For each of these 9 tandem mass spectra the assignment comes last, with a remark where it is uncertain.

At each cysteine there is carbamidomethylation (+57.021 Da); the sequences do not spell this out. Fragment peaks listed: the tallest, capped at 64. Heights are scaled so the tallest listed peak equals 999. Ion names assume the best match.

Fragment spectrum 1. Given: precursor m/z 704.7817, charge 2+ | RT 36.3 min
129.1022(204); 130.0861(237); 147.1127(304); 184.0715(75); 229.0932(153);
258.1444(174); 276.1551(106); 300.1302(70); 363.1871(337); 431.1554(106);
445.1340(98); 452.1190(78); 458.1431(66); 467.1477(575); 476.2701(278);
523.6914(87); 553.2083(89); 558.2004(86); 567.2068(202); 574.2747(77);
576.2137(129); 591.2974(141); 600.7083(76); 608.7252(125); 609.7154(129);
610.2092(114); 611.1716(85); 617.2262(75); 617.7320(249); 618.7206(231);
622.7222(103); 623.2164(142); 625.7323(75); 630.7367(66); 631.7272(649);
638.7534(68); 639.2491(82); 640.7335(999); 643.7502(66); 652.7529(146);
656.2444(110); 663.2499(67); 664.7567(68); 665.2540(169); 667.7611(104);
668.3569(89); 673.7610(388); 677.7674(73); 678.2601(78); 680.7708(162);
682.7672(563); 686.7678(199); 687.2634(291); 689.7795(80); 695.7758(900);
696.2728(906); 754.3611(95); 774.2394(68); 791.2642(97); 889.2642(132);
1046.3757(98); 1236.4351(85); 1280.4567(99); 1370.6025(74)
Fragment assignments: y1 (147.1127) | y2 (276.1551) | y3 (363.1871) | y4 (476.2701) | y5 (591.2974) | y6 (754.3611) | b2 (229.0932) | b3 (300.1302) | b9 (1046.3757) | y1-H2O (129.1022) | y1-NH3 (130.0861) | y2-H2O (258.1444) | y5-NH3 (574.2747) | y11-H2O^2+ (638.7534) | y11-NH3^2+ (639.2491) | parent-H2O^2+ (695.7758) | parent-NH3^2+ (696.2728)
Sequence: NNASTEYDLSEK, carrying a calcium ion in place of two protons (+37.947 Da) at an undetermined site (90%)

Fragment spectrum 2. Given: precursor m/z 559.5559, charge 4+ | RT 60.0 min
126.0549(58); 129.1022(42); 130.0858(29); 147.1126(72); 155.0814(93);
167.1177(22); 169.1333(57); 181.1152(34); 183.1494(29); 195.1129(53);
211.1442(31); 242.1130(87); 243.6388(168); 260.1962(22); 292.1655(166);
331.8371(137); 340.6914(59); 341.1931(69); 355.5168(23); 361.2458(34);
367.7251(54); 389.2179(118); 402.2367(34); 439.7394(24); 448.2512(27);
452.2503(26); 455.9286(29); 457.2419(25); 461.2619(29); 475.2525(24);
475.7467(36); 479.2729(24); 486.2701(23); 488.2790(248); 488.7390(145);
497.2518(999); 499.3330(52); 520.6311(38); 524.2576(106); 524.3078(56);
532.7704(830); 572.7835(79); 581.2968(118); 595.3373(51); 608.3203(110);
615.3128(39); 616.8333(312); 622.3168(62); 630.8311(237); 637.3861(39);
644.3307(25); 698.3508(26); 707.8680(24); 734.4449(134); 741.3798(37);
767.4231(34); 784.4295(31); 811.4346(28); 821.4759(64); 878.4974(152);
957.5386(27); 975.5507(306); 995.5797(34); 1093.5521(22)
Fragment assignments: y1 (147.1126) | y2 (260.1962) | y3 (361.2458) | y4 (524.3078) | y5 (637.3861) | y6 (734.4449) | y6^2+ (367.7251) | y7 (821.4759) | y8 (878.4974) | y9 (975.5507) | y9^2+ (488.2790) | b7^2+ (439.7394) | b8^2+ (497.2518) | b8^3+ (331.8371) | b9^2+ (532.7704) | b9^3+ (355.5168) | b10^2+ (581.2968) | b11^2+ (630.8311) | b13^2+ (707.8680) | y1-H2O (129.1022) | y1-NH3 (130.0858) | y7-H2O^2+ (402.2367) | y9-H2O (957.5386) | y9-H2O^2+ (479.2729) | b8-NH3^2+ (488.7390) | b9-NH3^2+ (524.2576) | b10-NH3^2+ (572.7835) | b11-NH3^2+ (622.3168) | int(PG) (155.0814) | int(PL-CO) (183.1494) | int(PL) (211.1442) | int(PGS) (242.1130) | int(PGSPL) (452.2503) | int(PLYT) (475.2525) | int(PGSPLY) (615.3128)
Sequence: [Carbamyl]-RRGHVTQDAPVPGSPLYTIK (55%); else anything else (45%)

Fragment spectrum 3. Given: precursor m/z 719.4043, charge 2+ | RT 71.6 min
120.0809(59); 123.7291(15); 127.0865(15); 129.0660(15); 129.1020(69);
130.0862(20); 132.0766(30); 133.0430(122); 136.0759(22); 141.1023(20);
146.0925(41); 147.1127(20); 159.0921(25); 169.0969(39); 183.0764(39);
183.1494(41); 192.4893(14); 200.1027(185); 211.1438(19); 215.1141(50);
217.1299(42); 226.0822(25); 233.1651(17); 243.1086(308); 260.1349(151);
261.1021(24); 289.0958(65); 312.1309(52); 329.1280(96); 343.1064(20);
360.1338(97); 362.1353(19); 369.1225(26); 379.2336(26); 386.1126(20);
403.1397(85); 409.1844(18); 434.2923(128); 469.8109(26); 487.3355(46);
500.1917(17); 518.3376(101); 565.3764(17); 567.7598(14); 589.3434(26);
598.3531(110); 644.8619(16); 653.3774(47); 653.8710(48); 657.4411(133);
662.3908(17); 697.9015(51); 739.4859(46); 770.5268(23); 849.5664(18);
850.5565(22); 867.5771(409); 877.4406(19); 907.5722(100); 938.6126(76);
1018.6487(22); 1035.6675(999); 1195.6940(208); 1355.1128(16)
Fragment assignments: y1 (147.1127) | y4 (487.3355) | y6 (657.4411) | y7 (770.5268) | y8 (867.5771) | y8^2+ (434.2923) | y9 (938.6126) | y9^2+ (469.8109) | y10 (1035.6675) | y10^2+ (518.3376) | y11 (1195.6940) | y11^2+ (598.3531) | b2 (243.1086) | b3 (403.1397) | b4 (500.1917) | y1-H2O (129.1020) | y1-NH3 (130.0862) | y8-NH3 (850.5565) | y10-NH3 (1018.6487) | y12-NH3^2+ (653.8710) | b2-NH3 (226.0822) | b3-NH3 (386.1126) | a2 (215.1141) | int(PA-CO) (141.1023) | int(PA) (169.0969) | int(PI-CO) (183.1494) | int(PI) (211.1438) | int(QC-CO) (261.1021) | int(QC) (289.0958) | int(CPA) (329.1280) | int(PAPI) (379.2336) | C(cam) immonium (133.0430)
Sequence: [Carbamyl]-AQCPAPIGLALRK (85%); else anything else (15%)

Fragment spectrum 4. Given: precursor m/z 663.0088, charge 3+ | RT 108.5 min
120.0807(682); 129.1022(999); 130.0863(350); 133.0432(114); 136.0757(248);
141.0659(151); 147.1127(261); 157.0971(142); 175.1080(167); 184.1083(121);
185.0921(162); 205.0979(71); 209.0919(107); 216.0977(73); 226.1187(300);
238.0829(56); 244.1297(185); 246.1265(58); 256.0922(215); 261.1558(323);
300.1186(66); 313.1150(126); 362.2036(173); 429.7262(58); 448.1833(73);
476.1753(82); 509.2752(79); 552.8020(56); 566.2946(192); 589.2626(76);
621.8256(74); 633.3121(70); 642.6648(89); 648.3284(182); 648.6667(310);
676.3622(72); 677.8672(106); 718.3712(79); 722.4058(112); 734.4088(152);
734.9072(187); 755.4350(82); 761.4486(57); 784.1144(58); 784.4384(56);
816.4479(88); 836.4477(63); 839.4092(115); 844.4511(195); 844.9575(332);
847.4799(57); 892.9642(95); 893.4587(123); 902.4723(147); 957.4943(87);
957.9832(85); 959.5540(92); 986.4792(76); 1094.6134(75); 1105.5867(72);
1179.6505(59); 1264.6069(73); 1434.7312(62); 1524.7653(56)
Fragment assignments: y1 (147.1127) | y2 (261.1558) | y3 (362.2036) | y4 (509.2752) | y5 (566.2946) | y7 (839.4092) | y8 (986.4792) | y11^2+ (677.8672) | y12^2+ (734.4088) | y14^2+ (844.4511) | y15^2+ (892.9642) | b3 (300.1186) | b8 (902.4723) | y1-H2O (129.1022) | y1-NH3 (130.0863) | y2-NH3 (244.1297) | b2-H2O (185.0921) | a2 (175.1080) | int(GF) (205.0979) | int(TN) (216.0977) | int(TD[Dehydrated]G-H2O) (238.0829) | int(TD[Dehydrated]G) (256.0922) | F immonium (120.0807) | C(cam) immonium (133.0432) | Y immonium (136.0757) | y12^2+ isotope (734.9072) | y14^2+ isotope (844.9575) | y15^2+ isotope (893.4587)
Sequence: TTD[Dehydrated]GYLLRVFCIGFTNK (50%); else T[Dehydrated]TDGYLLRVFCIGFTNK (20%); else TT[Dehydrated]DGYLLRVFCIGFTNK (20%)
The site of the modification is ambiguous.

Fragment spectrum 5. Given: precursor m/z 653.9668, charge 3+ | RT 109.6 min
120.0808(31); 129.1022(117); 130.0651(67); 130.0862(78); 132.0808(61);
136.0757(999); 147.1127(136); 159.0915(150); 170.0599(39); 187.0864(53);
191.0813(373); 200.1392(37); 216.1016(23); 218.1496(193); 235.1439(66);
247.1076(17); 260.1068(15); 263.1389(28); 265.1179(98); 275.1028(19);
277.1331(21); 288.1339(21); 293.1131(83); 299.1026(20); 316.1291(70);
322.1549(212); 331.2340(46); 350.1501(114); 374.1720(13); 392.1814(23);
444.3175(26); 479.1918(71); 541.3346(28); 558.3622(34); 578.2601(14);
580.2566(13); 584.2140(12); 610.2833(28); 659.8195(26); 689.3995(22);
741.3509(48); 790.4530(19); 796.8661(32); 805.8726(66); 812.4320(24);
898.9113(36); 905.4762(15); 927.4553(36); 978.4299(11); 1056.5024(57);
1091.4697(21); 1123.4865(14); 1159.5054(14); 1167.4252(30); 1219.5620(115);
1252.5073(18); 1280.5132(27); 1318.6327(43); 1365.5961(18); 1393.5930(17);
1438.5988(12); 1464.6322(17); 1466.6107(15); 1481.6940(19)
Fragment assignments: y1 (147.1127) | y2 (218.1496) | y3 (331.2340) | y4 (444.3175) | y5 (558.3622) | y6 (689.3995) | y7 (790.4530) | y8 (927.4553) | y9 (1056.5024) | y10 (1219.5620) | y10^2+ (610.2833) | y11 (1318.6327) | y11^2+ (659.8195) | y12 (1481.6940) | y12^2+ (741.3509) | y13^2+ (805.8726) | y14^2+ (898.9113) | b2 (350.1501) | b3 (479.1918) | y1-H2O (129.1022) | y1-NH3 (130.0862) | y2-H2O (200.1392) | y5-NH3 (541.3346) | y13-H2O^2+ (796.8661) | a2 (322.1549) | int(YV-CO) (235.1439) | int(YV) (263.1389) | int(EY-CO) (265.1179) | int(EY-H2O) (275.1028) | int(WE-CO) (288.1339) | int(EY) (293.1131) | int(WE) (316.1291) | int(EYV-H2O) (374.1720) | int(EYV) (392.1814) | int(WEYV) (578.2601) | Y immonium (136.0757) | W immonium (159.0915)
Sequence: YWEYVYEDTMNLIAK with a sodium ion in place of a proton (+21.982 Da); the site is not settled (90%)

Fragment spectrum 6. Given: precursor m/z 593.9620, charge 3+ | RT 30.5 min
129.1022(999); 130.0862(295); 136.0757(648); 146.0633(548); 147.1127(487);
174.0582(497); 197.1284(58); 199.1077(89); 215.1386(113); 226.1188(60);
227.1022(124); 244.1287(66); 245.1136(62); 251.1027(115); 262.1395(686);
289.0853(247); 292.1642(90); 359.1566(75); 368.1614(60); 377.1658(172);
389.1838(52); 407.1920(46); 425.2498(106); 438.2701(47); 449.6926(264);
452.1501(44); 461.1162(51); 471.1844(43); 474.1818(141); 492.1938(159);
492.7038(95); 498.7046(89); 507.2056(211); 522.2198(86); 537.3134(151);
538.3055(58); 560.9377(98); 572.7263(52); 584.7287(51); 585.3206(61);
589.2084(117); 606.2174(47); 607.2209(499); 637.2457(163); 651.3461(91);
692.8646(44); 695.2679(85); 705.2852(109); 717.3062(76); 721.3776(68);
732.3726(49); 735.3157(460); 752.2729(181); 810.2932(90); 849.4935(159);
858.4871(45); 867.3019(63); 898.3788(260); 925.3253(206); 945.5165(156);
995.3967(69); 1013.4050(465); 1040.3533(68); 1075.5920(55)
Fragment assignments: y1 (147.1127) | y5 (537.3134) | y8 (849.4935) | y8^2+ (425.2498) | y10 (1075.5920) | y12^2+ (651.3461) | y15^3+ (560.9377) | b2 (197.1284) | b6 (705.2852) | y1-H2O (129.1022) | y1-NH3 (130.0862) | y13-H3PO4^2+ (692.8646)
Sequence: VPTT[Phospho]PEPEPSKPGHVK (70%); else anything else (30%)

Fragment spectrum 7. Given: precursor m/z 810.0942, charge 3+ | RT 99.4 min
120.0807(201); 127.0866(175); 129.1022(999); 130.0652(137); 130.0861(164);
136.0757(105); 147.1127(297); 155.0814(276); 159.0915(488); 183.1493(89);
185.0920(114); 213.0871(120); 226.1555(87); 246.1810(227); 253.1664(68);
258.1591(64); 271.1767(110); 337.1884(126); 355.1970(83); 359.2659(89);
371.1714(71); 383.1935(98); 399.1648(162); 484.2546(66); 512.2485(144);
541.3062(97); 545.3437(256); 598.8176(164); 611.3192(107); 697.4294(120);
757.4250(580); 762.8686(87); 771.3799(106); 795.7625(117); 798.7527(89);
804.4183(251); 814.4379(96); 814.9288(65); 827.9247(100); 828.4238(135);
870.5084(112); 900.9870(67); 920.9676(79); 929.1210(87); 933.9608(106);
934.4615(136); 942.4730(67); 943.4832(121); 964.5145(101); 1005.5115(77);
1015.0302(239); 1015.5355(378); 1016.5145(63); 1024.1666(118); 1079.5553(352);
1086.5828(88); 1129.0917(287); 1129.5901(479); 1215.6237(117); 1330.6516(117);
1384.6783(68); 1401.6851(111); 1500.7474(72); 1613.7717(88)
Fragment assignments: y1 (147.1127) | y2 (246.1810) | y3 (359.2659) | y4 (545.3437) | y6 (757.4250) | y7 (870.5084) | y9 (1086.5828) | y10 (1215.6237) | y11 (1330.6516) | y16^2+ (964.5145) | y17^2+ (1015.0302) | y18^2+ (1079.5553) | y19^2+ (1129.0917) | b2 (271.1767) | b16^2+ (942.4730) | y1-H2O (129.1022) | y1-NH3 (130.0861) | b2-H2O (253.1664) | b2-H2O^2+ (127.0866) | b3-NH3 (383.1935) | b5-H2O (611.3192) | b9-NH3^2+ (541.3062) | b10-NH3^2+ (598.8176) | b13-NH3^2+ (771.3799) | b14-NH3^2+ (827.9247) | b16-NH3^2+ (933.9608) | parent-NH3^3+ (804.4183) | int(PD-CO) (185.0920) | int(PD) (213.0871) | int(PDW) (399.1648) | int(LPDW) (512.2485) | W immonium (159.0915) | b14-NH3^2+ isotope (828.4238) | b16-NH3^2+ isotope (934.4615) | y17^2+ isotope (1015.5355) | y19^2+ isotope (1129.5901)
Sequence: [Carbamyl]-KVETQSRLIDESELPDWLVK (90%)

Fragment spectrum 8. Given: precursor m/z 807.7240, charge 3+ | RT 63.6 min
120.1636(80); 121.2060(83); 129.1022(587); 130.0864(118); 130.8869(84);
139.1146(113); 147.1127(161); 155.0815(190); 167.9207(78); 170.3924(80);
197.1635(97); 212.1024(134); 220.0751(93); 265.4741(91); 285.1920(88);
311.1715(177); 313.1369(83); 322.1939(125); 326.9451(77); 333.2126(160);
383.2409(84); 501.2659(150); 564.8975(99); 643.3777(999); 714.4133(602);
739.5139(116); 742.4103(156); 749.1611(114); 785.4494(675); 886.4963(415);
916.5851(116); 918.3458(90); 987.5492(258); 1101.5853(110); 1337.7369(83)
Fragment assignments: y1 (147.1127) | y3 (333.2126) | y6 (643.3777) | y6^2+ (322.1939) | y7 (714.4133) | y8 (785.4494) | y9 (886.4963) | y10 (987.5492) | y11 (1101.5853) | b2 (285.1920) | b4 (501.2659) | b7 (742.4103) | y1-H2O (129.1022) | y1-NH3 (130.0864) | int(PN) (212.1024) | int(PNV) (311.1715)
Sequence: [Carbamyl]-KLSEAGLSCDDTNTTAAPNVSVK (80%); else anything else (20%)

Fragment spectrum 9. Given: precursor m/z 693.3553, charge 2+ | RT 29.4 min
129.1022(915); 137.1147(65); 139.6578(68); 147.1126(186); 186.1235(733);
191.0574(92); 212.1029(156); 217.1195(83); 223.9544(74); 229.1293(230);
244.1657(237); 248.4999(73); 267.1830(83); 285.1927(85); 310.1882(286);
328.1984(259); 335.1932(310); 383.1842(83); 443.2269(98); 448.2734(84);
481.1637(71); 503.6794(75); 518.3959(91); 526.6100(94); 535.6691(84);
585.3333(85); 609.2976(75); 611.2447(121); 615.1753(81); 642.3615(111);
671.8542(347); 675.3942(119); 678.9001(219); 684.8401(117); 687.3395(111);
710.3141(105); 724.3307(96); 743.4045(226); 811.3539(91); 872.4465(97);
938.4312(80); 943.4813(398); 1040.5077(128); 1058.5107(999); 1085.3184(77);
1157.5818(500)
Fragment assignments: y1 (147.1126) | y3 (335.1932) | y4 (448.2734) | y5 (585.3333) | y6 (642.3615) | y7 (743.4045) | y8 (872.4465) | y9 (943.4813) | y10 (1058.5107) | y11 (1157.5818) | b2 (229.1293) | b3 (328.1984) | b4 (443.2269) | b9 (938.4312) | y1-H2O (129.1022) | y10-H2O (1040.5077) | b2-NH3 (212.1029) | b3-H2O (310.1882) | parent-NH3^2+ (684.8401)
Sequence: [Carbamyl]-GKVDAETGHISTK (80%); else anything else (20%)

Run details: Derived from Trichoplusia ni. Proteolysis: trypsin. Mass spectrometer Orbitrap Exploris 480, fragmentation HCD.